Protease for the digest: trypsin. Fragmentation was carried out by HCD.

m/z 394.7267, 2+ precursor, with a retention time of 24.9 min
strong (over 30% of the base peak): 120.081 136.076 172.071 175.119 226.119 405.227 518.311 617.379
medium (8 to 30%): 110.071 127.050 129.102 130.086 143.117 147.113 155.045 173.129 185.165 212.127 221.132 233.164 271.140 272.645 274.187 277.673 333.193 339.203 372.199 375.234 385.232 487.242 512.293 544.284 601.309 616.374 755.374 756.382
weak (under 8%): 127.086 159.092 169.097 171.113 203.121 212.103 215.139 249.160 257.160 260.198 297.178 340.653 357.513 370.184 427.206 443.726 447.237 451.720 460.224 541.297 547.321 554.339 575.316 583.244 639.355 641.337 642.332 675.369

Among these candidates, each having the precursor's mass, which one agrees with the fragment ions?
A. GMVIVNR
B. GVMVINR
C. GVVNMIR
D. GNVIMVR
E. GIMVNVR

D

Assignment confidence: 0.99
Matched peaks: 175.12 (y1), 274.19 (y2), 405.23 (y3), 518.31 (y4), 617.38 (y5), 172.07 (b2), 271.14 (b3), 257.16 (y2-NH3), 155.05 (b2-NH3)
Looks chimeric with: TGRGPLGPNWK, charge 3, m/z 394.88; its peaks: 147.11 (y1), 333.19 (y2), 372.20 (b4), 447.24 (y3), 544.28 (y4), 601.31 (y5), 639.36 (b7)